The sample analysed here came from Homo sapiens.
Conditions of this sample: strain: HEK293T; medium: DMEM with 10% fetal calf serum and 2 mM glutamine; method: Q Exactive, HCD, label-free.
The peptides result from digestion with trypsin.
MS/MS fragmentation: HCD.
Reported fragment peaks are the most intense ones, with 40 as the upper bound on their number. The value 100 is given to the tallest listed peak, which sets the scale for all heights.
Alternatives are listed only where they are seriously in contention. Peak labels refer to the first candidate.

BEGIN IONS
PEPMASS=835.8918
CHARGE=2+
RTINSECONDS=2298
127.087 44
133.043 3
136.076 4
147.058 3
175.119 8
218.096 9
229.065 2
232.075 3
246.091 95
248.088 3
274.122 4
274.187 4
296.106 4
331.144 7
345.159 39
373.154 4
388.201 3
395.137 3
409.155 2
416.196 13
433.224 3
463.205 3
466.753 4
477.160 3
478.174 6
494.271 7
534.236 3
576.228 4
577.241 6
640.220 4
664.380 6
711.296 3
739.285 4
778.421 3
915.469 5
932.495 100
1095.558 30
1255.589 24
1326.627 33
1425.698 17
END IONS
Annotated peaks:
175.12	y(1) +R
274.19	y(2) +V
494.27	y(4) +GY
664.38	y(6) +GL
778.42	y(7) +N
932.50	y(9) +PG
466.75	y(9) 2+
1095.56	y(10) +Y
1255.59	y(11) +C[Carbamidomethyl]
1326.63	y(12) +A
1425.70	y(13) +V
246.09	b(2) +[Carbamyl]-AM
345.16	b(3) +V
416.20	b(4) +A
576.23	b(5) +C[Carbamidomethyl]
739.29	b(6) +Y
915.47	y(9)-NH3
218.10	a(2)
388.20	a(4)
711.30	a(6)
232.08	int AC[Carbamidomethyl]
331.14	int VAC[Carbamidomethyl]
395.14	int AC[Carbamidomethyl]Y
478.17	int C[Carbamidomethyl]YPG
133.04	immonium C(cam)
136.08	immonium Y
Matches:
1. [Carbamyl]-AMVAC[Carbamidomethyl]YPGNGLGYVR | very high
Modifications: carbamylation on the N-terminus and carbamidomethylation on C5 | Chemical formula: C72H111N21O21S2 | Calculated monoisotopic mass: 1669.7705 Da | Error: -0.9 ppm | Share of listed intensity explained: 83% | Organism: Homo sapiens | Stretches of unproven order: A1-M2, P7-G8, G10-L11, G12-Y13